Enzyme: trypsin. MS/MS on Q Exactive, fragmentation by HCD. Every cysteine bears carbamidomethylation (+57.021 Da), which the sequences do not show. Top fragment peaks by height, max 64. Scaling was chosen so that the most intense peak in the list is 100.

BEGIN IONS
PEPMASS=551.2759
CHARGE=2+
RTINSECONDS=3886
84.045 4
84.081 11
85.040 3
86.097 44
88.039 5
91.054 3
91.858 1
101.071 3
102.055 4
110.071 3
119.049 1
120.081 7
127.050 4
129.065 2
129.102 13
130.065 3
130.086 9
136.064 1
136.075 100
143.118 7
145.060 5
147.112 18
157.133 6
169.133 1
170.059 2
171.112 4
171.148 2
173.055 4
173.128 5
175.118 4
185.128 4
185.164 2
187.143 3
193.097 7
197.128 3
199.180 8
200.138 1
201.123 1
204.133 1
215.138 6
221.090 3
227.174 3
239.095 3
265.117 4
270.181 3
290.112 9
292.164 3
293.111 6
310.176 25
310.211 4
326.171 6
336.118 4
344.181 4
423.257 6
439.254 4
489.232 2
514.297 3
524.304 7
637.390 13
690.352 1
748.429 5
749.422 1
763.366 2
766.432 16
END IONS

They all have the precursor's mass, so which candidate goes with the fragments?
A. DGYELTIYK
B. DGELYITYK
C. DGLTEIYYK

A (DGYELTIYK).

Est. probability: 99%
Ions assigned: y1 +K at 147.112; y2 +Y at 310.176; y3 +I at 423.257; y4 +T at 524.304; y5 +L at 637.390; y6 +E at 766.432; b2 +DG at 173.055; b3 +Y at 336.118; y1-H2O at 129.102; y1-NH3 at 130.086; y2-H2O at 292.164; y6-H2O at 748.429; a1 at 88.039; a2 at 145.060; int LT-CO at 187.143; int GY-CO at 193.097; int LT-H2O at 197.128; int LT at 215.138; int GY at 221.090; int YE-CO at 265.117; int YE at 293.111; int ELT-H2O at 326.171; int ELT at 344.181; imm(E-H2O) at 84.045; imm(K-NH3) at 84.081; imm(L/I) at 86.097; imm(E) at 102.055; imm(Y) at 136.075